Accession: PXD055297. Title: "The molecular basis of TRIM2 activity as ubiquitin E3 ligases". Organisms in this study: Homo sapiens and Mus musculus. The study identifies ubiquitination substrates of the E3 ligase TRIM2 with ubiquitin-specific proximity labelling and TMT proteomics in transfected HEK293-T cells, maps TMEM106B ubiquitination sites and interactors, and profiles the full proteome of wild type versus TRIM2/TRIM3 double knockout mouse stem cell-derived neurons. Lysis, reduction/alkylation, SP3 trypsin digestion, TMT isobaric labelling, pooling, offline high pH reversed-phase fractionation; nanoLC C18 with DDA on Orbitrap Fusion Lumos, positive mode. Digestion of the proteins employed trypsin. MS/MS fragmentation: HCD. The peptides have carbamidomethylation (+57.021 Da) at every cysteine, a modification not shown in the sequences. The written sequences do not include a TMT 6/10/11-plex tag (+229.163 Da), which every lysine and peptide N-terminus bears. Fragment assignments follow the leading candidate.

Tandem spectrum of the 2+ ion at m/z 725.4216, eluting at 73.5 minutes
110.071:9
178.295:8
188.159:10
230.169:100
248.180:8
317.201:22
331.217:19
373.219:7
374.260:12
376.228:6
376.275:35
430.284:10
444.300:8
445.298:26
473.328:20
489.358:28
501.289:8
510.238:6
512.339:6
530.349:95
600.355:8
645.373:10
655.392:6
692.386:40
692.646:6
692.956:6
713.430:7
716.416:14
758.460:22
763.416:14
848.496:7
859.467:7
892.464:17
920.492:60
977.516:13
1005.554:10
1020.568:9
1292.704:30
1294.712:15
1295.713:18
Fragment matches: 230.169 cleaved tag; 317.201 b1; 376.275 y1; 430.284 b2; 473.328 y2; 512.339 y3-H2O; 530.349 y3; 645.373 y4; 692.386 b4; 716.416 prec-H2O++; 758.460 y5; 920.492 b6; 977.516 b7
Candidates, best first: {"SLFDLDGPK": "99%"}
Elemental formula: C61[13C]8H110N12[15N]2O19
Monoisotopic mass: 1448.8281 Da
Mass error: +0.4 ppm
Backbone bonds with an ion: 7 of 8
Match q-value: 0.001
Neutral mass: 1448.829 Da
Cleavage: one end was not made by the enzyme